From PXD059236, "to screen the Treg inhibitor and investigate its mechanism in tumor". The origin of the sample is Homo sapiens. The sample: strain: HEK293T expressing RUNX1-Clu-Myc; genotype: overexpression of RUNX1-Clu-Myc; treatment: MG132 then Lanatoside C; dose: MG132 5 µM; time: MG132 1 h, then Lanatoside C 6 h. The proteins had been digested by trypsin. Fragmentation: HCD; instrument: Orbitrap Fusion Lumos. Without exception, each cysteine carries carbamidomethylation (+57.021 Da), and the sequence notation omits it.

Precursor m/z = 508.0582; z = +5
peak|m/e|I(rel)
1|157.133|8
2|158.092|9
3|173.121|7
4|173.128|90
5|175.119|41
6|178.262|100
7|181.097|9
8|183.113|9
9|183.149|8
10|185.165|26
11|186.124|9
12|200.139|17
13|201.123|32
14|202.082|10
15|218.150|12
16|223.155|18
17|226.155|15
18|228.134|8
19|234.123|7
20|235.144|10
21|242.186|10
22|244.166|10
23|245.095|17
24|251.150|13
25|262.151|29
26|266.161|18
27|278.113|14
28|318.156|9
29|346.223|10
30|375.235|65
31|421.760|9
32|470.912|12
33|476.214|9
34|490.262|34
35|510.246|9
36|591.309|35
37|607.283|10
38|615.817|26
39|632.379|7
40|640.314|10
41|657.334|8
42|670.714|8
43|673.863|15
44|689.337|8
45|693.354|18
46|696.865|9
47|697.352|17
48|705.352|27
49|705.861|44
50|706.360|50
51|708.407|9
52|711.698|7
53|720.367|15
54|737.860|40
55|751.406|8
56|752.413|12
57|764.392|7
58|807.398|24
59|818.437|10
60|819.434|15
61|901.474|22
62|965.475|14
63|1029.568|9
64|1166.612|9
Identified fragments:
y3 375.235
y12-CH4SO++ 13C 706.360
y12-CH4SO++ 705.861
y1 175.119
y12++ 737.860
y5 591.309
y4 490.262
y2 262.151
y6 705.352
y10++ 615.817
y8-CH4SO 901.474
y8 965.475
y7 818.437
int(PM(+15.99)HK) 510.246
y9-CH4SO 1029.568
y1-NH3 158.092
int(M(+15.99)INT) 476.214
y11++ 689.337
y11-CH4SO++ 657.334
Hits:
* AASLKSNYNLPM(+15.99)HKM(+15.99)INTDLSR, 99%
Modified residues: oxidation on M12 and oxidation on M15; Formula: C107H178N32O35S2; Calculated mass: 2535.2574 Da; Precursor mass error: -1.1 ppm; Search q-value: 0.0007; Protein's organism: Homo sapiens; Order not fixed by the main ion series: A1-L10, H13-K14